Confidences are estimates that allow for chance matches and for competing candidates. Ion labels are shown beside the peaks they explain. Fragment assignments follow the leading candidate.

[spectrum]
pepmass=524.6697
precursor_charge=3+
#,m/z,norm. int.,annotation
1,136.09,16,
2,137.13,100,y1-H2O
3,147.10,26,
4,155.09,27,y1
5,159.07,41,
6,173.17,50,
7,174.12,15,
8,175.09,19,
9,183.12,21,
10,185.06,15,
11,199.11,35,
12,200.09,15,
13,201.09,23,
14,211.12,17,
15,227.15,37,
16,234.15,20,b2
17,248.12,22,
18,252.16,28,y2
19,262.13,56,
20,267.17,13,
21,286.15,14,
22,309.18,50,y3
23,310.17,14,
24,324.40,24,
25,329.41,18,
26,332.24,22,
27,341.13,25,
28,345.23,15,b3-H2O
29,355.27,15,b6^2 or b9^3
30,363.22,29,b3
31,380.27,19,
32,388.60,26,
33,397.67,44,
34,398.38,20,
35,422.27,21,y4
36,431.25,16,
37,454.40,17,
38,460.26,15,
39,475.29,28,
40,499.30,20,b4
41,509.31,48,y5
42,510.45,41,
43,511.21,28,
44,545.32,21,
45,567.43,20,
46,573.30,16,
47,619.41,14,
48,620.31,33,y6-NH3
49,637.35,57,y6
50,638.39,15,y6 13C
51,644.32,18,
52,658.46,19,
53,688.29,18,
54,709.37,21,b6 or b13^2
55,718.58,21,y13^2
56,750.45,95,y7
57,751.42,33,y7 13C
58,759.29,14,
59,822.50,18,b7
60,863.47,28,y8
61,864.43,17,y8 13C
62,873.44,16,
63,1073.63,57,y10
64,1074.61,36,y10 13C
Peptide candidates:
1) K[Label:13C(6)15N(2)]PEK[Label:13C(6)15N(2)]PLILQSLGPK[Label:13C(6)15N(2)], probability 99%
Modified residues: a heavy SILAC label on K1, a heavy SILAC label on K4 and a heavy SILAC label on K14 | Monoisotopic mass: 1570.9873 Da | Matched intensity: 46% | Cleavages seen: 12 of 13 | From protein: CD2-associated protein (CD2AP, Q9Y5K6) | Species: Homo sapiens | Residues the ladder does not order: P5-L6

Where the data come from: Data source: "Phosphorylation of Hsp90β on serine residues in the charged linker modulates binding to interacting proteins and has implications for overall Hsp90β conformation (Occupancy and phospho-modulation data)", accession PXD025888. Source species: Homo sapiens. The instrument was Orbitrap Fusion. The fragment scans are low resolution (about ±0.5 m/z).